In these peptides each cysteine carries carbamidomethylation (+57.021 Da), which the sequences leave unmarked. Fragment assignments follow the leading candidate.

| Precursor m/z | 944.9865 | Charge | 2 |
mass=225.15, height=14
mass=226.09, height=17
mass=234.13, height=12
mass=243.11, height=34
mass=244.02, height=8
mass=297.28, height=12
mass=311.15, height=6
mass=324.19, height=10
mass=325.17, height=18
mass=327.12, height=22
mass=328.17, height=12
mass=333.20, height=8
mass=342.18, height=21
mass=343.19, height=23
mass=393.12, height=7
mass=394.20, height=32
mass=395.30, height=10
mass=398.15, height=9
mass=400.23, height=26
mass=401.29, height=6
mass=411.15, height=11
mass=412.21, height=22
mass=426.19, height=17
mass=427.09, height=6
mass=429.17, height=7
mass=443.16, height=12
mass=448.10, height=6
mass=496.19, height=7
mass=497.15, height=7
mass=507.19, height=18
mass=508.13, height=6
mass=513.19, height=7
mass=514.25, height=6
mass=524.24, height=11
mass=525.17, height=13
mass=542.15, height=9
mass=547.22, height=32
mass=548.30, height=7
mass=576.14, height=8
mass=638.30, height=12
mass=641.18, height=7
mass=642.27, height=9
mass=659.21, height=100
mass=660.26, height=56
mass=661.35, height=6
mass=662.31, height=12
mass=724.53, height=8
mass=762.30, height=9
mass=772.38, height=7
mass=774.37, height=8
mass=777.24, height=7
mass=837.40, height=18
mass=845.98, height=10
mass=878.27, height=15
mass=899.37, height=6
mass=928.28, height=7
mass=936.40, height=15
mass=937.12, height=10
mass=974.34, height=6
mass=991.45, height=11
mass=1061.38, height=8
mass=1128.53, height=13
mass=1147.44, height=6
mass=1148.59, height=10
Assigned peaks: y(2) +SK (234.13); y(3) +V (333.20); y(4) +D (448.10); y(6) +PN (659.21); y(7) +I (772.38); y(11) (1147.44); y(15)^2+ (774.37); b(2) +QN (243.11); b(3) +V (342.18); b(4) +S (429.17); b(5) +L (542.15); y(6)-H2O (641.18); y(6)-NH3 (642.27); b(2)-H2O (225.15); b(2)-NH3 (226.09); b(3)-H2O (324.19); b(3)-NH3 (325.17); b(4)-H2O (411.15); b(4)-NH3 (412.21); b(5)-H2O (524.24); b(5)-NH3 (525.17); b(6)-NH3 (638.30); b(7)-H2O (724.53); b(9)-NH3 (899.37); y(6) M+1 (660.26)
Assignment: QNVSLISSSSNIPNDVSK, 99%
Elemental formula: C78H133N23O31; Theoretical neutral mass: 1887.9538 Da; Precursor error: +2.5 ppm; Intensity explained: 48%; Cleavages seen: 10 of 17; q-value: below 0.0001; Protein match: Probable peptide export ATP-binding protein YydI (yydI, Q45593); Taxon: Bacillus subtilis

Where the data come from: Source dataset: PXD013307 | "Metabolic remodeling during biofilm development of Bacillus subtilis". Source organism: Bacillus subtilis subsp. subtilis NCIB 3610 = ATCC 6051 = DSM 10. Sample conditions: strain: NCIB 3610; material: pellicle biofilm cells; time: 32 h. enzyme=trypsin. Acquired with HCD fragmentation. Fragment tolerance: 0.5 m/z.